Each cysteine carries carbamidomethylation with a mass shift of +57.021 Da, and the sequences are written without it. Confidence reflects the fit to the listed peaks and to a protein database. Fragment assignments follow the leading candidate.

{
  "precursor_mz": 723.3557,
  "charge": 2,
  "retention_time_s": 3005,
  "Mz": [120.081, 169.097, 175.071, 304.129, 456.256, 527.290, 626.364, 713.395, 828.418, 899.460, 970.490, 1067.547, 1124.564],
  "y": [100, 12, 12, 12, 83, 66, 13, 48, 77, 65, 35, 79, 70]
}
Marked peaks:
120.08 → imm. F
456.26 → y4
1067.55 → y11
828.42 → y8
1124.56 → y12
527.29 → y5
899.46 → y9
713.40 → y7
970.49 → y10
626.36 → y6
175.07 → b2
304.13 → b3-H2O
169.10 → internal PA
Best match: SSFGPAADSVAPSPR (prob. 99%)
Modifications: none
Molecular formula: C62H96N18O22
Calculated monoisotopic mass: 1444.6947 Da
Backbone bonds with an ion: 10 of 14
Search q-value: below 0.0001
Protein match: Isoleucine--tRNA ligase (ileS, A0A4Y4B5N8)
Residues: 6-20
Order not shown by the fragments: P12-R15

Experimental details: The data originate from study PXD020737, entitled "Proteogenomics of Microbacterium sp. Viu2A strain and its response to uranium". Sampled organism(s): Microbacterium sp. Sample conditions: strain: Viu2A. Proteins were subjected to digestion with trypsin. The instrument in this experiment was Q Exactive HF.